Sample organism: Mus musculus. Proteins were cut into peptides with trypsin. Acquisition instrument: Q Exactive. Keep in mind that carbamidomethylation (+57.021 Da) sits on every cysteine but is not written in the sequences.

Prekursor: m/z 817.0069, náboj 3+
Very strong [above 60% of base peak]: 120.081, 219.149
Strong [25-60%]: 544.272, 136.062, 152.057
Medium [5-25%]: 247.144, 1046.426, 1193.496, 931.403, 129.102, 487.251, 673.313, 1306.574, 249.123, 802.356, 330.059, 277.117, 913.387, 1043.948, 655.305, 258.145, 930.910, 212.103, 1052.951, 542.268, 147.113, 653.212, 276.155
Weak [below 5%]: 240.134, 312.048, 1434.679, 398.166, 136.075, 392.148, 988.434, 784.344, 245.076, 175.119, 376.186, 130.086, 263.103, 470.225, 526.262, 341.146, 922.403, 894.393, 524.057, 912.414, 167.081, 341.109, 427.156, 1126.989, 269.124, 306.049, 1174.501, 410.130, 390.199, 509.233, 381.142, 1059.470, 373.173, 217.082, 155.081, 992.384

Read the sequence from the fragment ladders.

Precursor m/z 817.0069, charge 3+, neutral mass 2447.999 Da.

y ladder, starting at 19.018 for water plus a proton, read from the C-terminus:
y1 147.113: +128.095 = K
y2 276.155: +129.042 = E
y3 390.199: +114.044 = N
y4 487.251: +97.052 = P
y5 544.272: +57.021 = G
y6 673.313: +129.041 = E
y7 802.356: +129.043 = E
y8 931.403: +129.047 = E
y9 1046.426: +115.023 = D
y10 1193.496: +147.070 = F
y11 1306.574: +113.078 = L/I
y12 1434.679: +128.105 = K
How far from the last y ion to MH+? 1014.33 = an open gap

b series from the N-terminal end, starting value H+ (1.007):
b2 247.144: +246.137 = a gap that may be F + V (this step gives no order)
b3 376.186: +129.042 = E

The complement of y 1434.679 lies 639.15 from b 376.186: an open gap

These steps get as far as <246.137>E<639.15>KLFDEEEGPNEK, leaving the gaps open. L = Leu or Ile.

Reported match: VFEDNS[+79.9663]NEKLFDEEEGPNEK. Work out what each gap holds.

Gap 246.137 -> VF (246.137)
Gap 639.15 -> DNS[+79.9663]NE (639.154)
Calculated mass 2448.001 Da; observed 2447.999 Da.

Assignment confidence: firm, 99%
Fragment annotation: 120.08 [imm(F)] | 219.15 [a2] | 544.27 [y5] | 247.14 [b2] | 1046.43 [y9] | 1193.50 [y10] | 931.40 [y8] | 129.10 [y1-H2O] | 487.25 [y4] | 673.31 [y6] | 1306.57 [y11] | 249.12 [int. FE-CO] | 802.36 [y7] | 277.12 [int. FE] | 913.39 [y8-H2O] | 655.31 [y6-H2O] | 258.15 [y2-H2O] | 930.91 [y16-H3PO4++] | 212.10 [int. PN] | 1052.95 [y18-H3PO4++] | 147.11 [y1] | 276.16 [y2] | 1434.68 [y12] | 398.17 [int. EGPN] | 392.15 [int. FED] | 988.43 [y17-H3PO4++] | 784.34 [precursor-H3PO4+++] | 245.08 [int. ED] | 376.19 [b3] | 130.09 [y1-NH3] | 263.10 [int. FD] | 470.23 [y4-NH3] | 526.26 [y5-H2O] | 341.15 [int. PNE] | 269.12 [int. GPN] | 390.20 [y3] | 373.17 [y3-NH3] | 217.08 [int. ED-CO] | 155.08 [int. GP]